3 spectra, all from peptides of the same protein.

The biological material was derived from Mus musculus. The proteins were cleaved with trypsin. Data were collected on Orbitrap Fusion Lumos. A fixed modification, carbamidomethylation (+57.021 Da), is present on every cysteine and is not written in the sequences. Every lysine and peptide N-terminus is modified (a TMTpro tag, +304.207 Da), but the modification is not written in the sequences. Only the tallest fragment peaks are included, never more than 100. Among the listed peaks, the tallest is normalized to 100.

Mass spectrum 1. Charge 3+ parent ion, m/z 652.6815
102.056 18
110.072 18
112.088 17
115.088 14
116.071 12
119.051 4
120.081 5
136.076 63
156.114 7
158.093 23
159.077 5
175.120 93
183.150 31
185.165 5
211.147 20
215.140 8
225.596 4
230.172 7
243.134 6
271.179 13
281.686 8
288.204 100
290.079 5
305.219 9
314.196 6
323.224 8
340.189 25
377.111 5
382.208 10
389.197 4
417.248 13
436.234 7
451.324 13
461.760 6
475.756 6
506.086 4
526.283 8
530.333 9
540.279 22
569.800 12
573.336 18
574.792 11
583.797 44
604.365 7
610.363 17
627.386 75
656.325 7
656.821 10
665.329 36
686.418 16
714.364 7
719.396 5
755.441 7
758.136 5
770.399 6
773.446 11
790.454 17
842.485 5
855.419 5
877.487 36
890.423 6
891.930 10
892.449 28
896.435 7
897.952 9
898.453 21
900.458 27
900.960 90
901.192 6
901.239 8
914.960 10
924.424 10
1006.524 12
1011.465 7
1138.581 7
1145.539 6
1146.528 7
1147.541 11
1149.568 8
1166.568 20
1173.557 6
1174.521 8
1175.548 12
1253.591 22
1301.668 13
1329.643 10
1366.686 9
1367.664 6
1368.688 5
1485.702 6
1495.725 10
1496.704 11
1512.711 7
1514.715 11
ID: RELSCESYPIELR
ID confidence: firm
Labelled peaks:
* 175.120 = y1
* 288.204 = y2
* 417.248 = y3
* 530.333 = y4
* 627.386 = y5
* 314.196 = y5²⁺
* 790.454 = y6
* 877.487 = y7
* 1006.524 = y8
* 1253.591 = y10
* 1366.686 = y11
* 1495.725 = y12
* 475.756 = b5²⁺
* 540.279 = b6²⁺
* 583.797 = b7²⁺
* 1329.643 = b8
* 665.329 = b8²⁺
* 770.399 = b10²⁺
* 158.093 = y1-NH3
* 271.179 = y2-NH3
* 610.363 = y5-NH3
* 573.336 = b2-NH3
* 686.418 = b3-NH3
* 773.446 = b4-NH3
* 1149.568 = b7-NH3
* 574.792 = b7-H2O²⁺
* 656.325 = b8-H2O²⁺
* 656.821 = b8-NH3²⁺
* 183.150 = PI-CO internal
* 211.147 = PI internal
* 215.140 = EL-CO internal
* 243.134 = EL internal
* 340.189 = PIE internal
* 102.056 = imm. E
* 112.088 = imm. R-NH3
* 136.076 = imm. Y

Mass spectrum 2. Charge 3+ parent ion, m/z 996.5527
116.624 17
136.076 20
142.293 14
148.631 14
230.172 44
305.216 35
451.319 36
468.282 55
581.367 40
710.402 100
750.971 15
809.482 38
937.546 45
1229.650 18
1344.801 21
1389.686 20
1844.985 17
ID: YLEVQYECVPYKVEQK
ID confidence: firm
Labelled peaks:
* 451.319 = y1
* 468.282 = b1
* 581.367 = b2
* 710.402 = b3
* 809.482 = b4
* 937.546 = b5
* 1229.650 = b7
* 1389.686 = b8
* 136.076 = imm. Y
* 305.216 = whole tag

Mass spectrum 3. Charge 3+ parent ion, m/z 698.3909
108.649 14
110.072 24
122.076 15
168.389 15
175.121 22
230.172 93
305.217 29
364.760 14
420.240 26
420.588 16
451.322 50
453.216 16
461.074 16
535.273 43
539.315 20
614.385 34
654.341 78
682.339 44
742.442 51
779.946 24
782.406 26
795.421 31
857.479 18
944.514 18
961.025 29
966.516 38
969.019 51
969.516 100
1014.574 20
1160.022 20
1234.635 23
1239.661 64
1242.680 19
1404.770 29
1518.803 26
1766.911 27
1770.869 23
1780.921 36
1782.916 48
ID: DDFIAGRPTTTYK
ID confidence: firm
Labelled peaks:
* 451.322 = y1
* 614.385 = y2
* 1014.574 = y6
* 779.946 = y11²⁺
* 420.240 = b1
* 535.273 = b2
* 682.339 = b3
* 795.421 = b4
* 654.341 = a3
* 305.217 = whole tag

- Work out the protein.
  Adhesion G protein-coupled receptor L3 (Adgrl3, Q80TS3).